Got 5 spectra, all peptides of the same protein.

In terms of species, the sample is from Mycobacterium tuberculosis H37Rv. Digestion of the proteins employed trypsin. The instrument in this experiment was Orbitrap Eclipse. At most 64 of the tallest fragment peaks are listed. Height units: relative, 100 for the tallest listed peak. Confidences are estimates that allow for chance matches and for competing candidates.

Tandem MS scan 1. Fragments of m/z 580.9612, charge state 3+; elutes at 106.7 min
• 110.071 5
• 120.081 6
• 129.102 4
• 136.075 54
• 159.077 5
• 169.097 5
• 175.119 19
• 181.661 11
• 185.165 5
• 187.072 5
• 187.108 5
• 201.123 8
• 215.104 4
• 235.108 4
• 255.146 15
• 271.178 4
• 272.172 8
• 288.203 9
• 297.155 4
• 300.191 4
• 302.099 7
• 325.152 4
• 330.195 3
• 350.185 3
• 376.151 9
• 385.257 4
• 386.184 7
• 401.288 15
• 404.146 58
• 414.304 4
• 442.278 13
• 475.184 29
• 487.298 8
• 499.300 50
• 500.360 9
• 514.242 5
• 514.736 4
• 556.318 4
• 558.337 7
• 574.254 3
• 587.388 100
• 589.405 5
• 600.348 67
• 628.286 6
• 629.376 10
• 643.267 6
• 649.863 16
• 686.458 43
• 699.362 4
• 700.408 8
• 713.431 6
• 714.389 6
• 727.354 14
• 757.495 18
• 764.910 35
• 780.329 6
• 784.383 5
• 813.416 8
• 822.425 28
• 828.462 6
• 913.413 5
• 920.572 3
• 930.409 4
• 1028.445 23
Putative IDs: {"TFHQGGVGEDITGGLPR": "confident, 99%"}
Assignments:
- 175.12: y1
- 272.17: y2
- 385.26: y3
- 442.28: y4
- 499.30: y5
- 600.35: y6
- 713.43: y7
- 828.46: y8
- 386.18: b3
- 514.24: b4
- 628.29: b6
- 727.35: b7
- 784.38: b8
- 913.41: b9
- 1028.45: b10
- 255.15: y2-NH3
- 699.36: a7
- 302.10: internal-GED
- 110.07: immonium H
- 120.08: immonium F
Probably co-isolated: VDTEAERELAAAAQIR (3+), giving b2 215.10, y2 288.20, y4 487.30, y5 558.34, y6 629.38, y7 700.41

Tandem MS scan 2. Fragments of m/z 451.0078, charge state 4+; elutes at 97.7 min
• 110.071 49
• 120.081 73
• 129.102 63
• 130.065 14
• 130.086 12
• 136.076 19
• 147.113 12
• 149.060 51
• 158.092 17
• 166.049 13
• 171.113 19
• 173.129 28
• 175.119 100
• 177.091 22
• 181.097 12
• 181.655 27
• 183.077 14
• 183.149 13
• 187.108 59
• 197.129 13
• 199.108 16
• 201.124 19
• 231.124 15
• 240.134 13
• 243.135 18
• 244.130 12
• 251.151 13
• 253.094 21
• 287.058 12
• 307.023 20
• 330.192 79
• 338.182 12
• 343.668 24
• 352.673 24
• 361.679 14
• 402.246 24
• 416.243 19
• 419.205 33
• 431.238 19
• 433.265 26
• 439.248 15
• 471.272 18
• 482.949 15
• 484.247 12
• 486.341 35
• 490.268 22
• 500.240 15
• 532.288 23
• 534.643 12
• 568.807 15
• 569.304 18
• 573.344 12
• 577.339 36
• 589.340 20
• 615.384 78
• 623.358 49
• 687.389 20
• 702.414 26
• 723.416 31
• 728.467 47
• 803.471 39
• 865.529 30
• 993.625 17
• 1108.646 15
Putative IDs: {"AQGVSIHDKHIEVIVR": "confident, 99%"}
Assignments:
- 175.12: y1
- 486.34: y4
- 615.38: y5
- 728.47: y6
- 865.53: y7
- 433.27: y7 2+
- 993.63: y8
- 1108.65: y9
- 623.36: y10 2+
- 723.42: y12 2+
- 534.64: y14 3+
- 158.09: y1-NH3
- 183.08: b2-NH3
- 338.18: b4-H2O
- 244.13: internal-GVS
- 110.07: immonium H

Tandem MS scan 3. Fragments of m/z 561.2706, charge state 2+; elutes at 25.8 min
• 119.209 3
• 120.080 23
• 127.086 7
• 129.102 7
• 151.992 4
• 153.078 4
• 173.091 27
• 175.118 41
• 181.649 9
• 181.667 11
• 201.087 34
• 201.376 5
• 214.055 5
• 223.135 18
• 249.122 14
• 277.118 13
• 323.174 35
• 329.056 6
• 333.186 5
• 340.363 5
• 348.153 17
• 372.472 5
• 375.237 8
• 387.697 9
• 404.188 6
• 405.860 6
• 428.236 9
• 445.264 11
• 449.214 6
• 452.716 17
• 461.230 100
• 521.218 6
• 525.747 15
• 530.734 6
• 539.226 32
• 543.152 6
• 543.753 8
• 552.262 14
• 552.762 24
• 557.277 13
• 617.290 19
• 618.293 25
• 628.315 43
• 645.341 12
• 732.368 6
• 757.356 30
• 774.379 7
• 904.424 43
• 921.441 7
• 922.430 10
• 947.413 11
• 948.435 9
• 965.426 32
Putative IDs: {"AEFEAENRR": "confident, 99%"}
Assignments:
- 175.12: y1
- 445.26: y3
- 645.34: y5
- 323.17: y5 2+
- 774.38: y6
- 387.70: y6 2+
- 921.44: y7
- 461.23: y7 2+
- 525.75: y8 2+
- 201.09: b2
- 348.15: b3
- 947.41: b8
- 428.24: y3-NH3
- 557.28: y4-NH3
- 628.32: y5-NH3
- 757.36: y6-NH3
- 904.42: y7-NH3
- 452.72: y7-NH3 2+
- 173.09: a2
- 552.26: prec-H2O 2+
- 552.76: prec-NH3 2+
- 249.12: internal-EF-CO
- 277.12: internal-EF
- 120.08: immonium F

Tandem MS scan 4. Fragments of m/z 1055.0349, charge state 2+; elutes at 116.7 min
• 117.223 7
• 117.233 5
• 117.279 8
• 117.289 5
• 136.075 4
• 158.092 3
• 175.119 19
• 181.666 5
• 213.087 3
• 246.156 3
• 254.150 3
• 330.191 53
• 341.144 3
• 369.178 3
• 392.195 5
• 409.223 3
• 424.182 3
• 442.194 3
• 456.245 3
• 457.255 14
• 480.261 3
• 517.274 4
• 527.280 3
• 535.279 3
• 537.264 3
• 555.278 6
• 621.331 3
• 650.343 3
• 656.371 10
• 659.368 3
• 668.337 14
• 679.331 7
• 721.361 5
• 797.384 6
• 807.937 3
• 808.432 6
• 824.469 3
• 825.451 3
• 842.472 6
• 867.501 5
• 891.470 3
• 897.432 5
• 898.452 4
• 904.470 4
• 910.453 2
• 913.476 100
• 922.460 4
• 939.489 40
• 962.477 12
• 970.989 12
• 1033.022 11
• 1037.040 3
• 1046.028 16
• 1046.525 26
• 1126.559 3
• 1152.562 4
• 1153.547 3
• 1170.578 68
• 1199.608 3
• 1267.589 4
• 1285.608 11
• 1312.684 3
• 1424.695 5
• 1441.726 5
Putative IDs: {"APDGTLIRDPYIETSAYAR": "confident, 99%"}
Assignments:
- 175.12: y1
- 246.16: y2
- 409.22: y3
- 480.26: y4
- 668.34: y6
- 797.38: y7
- 910.45: y8
- 537.26: y9 2+
- 1170.58: y10
- 1285.61: y11
- 913.48: y16 2+
- 970.99: y17 2+
- 341.14: b4
- 442.19: b5
- 555.28: b6
- 824.47: b8
- 939.49: b9
- 1199.61: b11
- 1312.68: b12
- 1441.73: b13
- 721.36: b13 2+
- 158.09: y1-NH3
- 392.20: y3-NH3
- 1152.56: y10-H2O
- 1153.55: y10-NH3
- 1267.59: y11-H2O
- 825.45: y14-H2O 2+
- 904.47: y16-H2O 2+
- 962.48: y17-NH3 2+
- 424.18: b5-H2O
- 650.34: b7-H2O
- 922.46: b9-NH3
- 1424.70: b13-NH3
- 527.28: a6
- 1046.03: prec-H2O 2+
- 1046.53: prec-NH3 2+
- 213.09: internal-PD
- 136.08: immonium Y

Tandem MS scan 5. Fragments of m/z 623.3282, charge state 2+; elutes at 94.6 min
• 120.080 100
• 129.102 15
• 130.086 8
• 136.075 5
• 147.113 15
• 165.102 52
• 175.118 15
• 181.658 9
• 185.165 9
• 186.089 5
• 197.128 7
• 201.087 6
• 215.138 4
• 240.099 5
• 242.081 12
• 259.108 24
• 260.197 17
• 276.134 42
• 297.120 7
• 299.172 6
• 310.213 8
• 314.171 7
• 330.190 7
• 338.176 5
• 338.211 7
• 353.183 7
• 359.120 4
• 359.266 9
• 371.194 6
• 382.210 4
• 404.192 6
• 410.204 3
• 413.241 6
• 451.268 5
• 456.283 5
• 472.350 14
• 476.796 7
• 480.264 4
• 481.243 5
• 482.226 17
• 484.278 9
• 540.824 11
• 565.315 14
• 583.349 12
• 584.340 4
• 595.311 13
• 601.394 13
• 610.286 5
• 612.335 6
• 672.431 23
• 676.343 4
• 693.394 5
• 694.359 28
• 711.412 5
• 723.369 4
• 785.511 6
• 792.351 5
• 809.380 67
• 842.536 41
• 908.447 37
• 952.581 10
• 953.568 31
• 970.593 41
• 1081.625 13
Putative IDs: {"[Gln->pyro-Glu]-QLIVDENLYR": "confident, 99%"}
Assignments:
- 175.12: y1
- 338.18: y2
- 451.27: y3
- 565.32: y4
- 694.36: y5
- 809.38: y6
- 908.45: y7
- 338.21: b3
- 676.34: y5-H2O
- 792.35: y6-NH3
- 197.13: a2
- 310.21: a3
- 359.12: internal-DEN
- 136.08: immonium Y
Probably co-isolated: FQQGLAELVIK (2+), giving y1 147.11, y2 260.20, b2 276.13, y3 359.27, b3 404.19, y4 472.35, y5 601.39, y6 672.43, y7 785.51, y8 842.54, y9 970.59

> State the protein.
DNA-directed RNA polymerase subunit beta' (rpoC, P9WGY7).

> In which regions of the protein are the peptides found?
QLIVDENLYR (233-242), APDGTLIRDPYIETSAYAR (905-923), TFHQGGVGEDITGGLPR (1014-1030), AQGVSIHDKHIEVIVR (1144-1159), AEFEAENRR (1184-1192).

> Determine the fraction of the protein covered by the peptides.
71 of 1316 amino acid residues (5%).